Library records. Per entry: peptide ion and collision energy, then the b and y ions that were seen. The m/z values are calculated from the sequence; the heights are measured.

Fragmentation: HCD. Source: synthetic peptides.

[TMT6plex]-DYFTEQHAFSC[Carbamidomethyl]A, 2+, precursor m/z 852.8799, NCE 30
250.086 14 y2
337.118 9 y3
345.197 18 b1
484.186 4 y4
508.260 8 b2
555.223 2 y5
575.772 100 b7²⁺
611.291 96 b8²⁺
655.329 14 b3
684.825 32 b9²⁺
692.282 9 y6
728.341 17 b10²⁺
756.377 13 b4
885.419 31 b5
1013.478 71 b6
1150.537 8 b7
1221.574 4 b8

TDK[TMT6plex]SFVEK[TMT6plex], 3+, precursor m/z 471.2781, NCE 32
217.082 9 b2
287.674 14 b3²⁺
302.697 2 y3²⁺
331.190 4 b4²⁺
376.276 47 y1
404.724 4 b5²⁺
454.258 1 b6²⁺
505.318 100 y2
574.340 21 b3
598.376 14 y6²⁺
604.387 83 y3
655.890 3 y7²⁺
661.372 21 b4
751.455 8 y4
808.440 12 b5
838.487 2 y5
907.509 1 b6

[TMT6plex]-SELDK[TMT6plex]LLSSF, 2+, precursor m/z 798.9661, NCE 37
166.086 5 y1
253.118 6 y2
317.202 18 b1
340.150 2 y3
446.245 39 b2
516.310 61 b5²⁺
572.853 100 b6²⁺
576.347 4 y8²⁺
629.395 97 b7²⁺
672.911 55 b8²⁺
674.356 100 b4
716.427 25 b9²⁺
923.576 37 y6
1031.614 4 b5
1038.603 8 y7
1144.698 4 b6
1151.687 9 y8
1280.730 5 y9

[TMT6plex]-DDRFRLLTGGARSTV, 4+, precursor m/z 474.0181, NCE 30
118.086 2 y1
307.170 1 b5³⁺
308.666 2 b3²⁺
345.197 61 b1
416.242 1 b8³⁺
435.249 1 b9³⁺
460.224 5 b2
462.267 1 y4
477.935 2 b11³⁺
478.616 18 y13³⁺
516.958 100 y14³⁺
533.304 1 y5
565.836 1 y11²⁺
590.326 3 y6
639.370 2 y12²⁺
647.347 6 y7
748.395 3 y8

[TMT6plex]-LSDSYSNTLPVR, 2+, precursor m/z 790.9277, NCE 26
175.119 33 y1
343.254 35 b1
371.240 23 y3
430.286 10 b2
484.324 10 y4
545.313 100 b3
632.345 8 b4
699.415 4 y6
786.447 10 y7
795.409 12 b5
882.441 5 b6
949.510 8 y8
996.484 12 b7
1036.542 93 y9
1097.531 18 b8
1151.569 10 y10
1210.615 44 b9
1238.601 45 y11
1406.736 17 b11

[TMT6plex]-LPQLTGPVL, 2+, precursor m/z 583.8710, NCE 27
132.102 8 y1
328.223 30 y3
343.254 15 b1
385.245 24 y4
486.292 9 y5
568.366 13 b3
681.450 36 b4
782.497 63 b5
839.519 100 b6
1035.640 10 b8

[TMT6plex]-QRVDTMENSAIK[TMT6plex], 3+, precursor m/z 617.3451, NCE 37
245.184 3 y2²⁺
257.669 11 b2²⁺
358.229 7 b1
364.716 100 b4²⁺
376.276 83 y1
415.240 15 b5²⁺
480.760 7 b6²⁺
489.360 61 y2
545.282 26 b7²⁺
560.397 36 y3
602.303 30 b8²⁺
645.819 25 b9²⁺
647.429 28 y4
681.338 19 b10²⁺
728.425 11 b4
737.880 9 b11²⁺
761.472 24 y5
829.473 3 b5
890.514 10 y6
1021.555 3 y7
1089.556 7 b7
1122.603 13 y8
1203.599 4 b8
1361.668 7 b10

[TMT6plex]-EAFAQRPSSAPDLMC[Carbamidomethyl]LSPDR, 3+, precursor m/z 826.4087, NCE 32
175.119 61 y1
359.213 19 b1
387.199 10 y3
466.761 42 b6²⁺
474.231 6 y4
558.804 3 b8²⁺
577.318 16 b3
587.315 10 y5
602.320 10 b9²⁺
637.838 13 b10²⁺
648.355 13 b4
743.878 100 b12²⁺
747.345 10 y6
800.420 19 b13²⁺
865.940 19 b14²⁺
878.386 10 y7
945.956 19 b15²⁺
950.954 3 y17²⁺
991.470 48 y8
1002.498 13 b16²⁺
1024.488 10 y18²⁺
1046.014 19 b17²⁺
1060.007 23 y19²⁺
1106.497 3 y9
1152.053 42 b19²⁺
1203.550 26 y10
1274.587 10 y11
1361.619 3 y12
1545.704 19 y14

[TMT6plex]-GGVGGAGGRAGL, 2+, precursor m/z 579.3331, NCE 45
132.102 34 y1
189.123 44 y2
260.160 10 y3
287.192 31 b1
344.213 64 b2
443.282 44 b3
449.756 39 b9²⁺
473.283 4 y5
485.275 5 b10²⁺
500.303 40 b4
513.786 6 b11²⁺
530.305 10 y6
557.324 100 b5
628.362 58 b6
658.363 9 y8
685.383 32 b7
715.385 29 y9
742.405 30 b8
814.453 5 y10
871.474 13 y11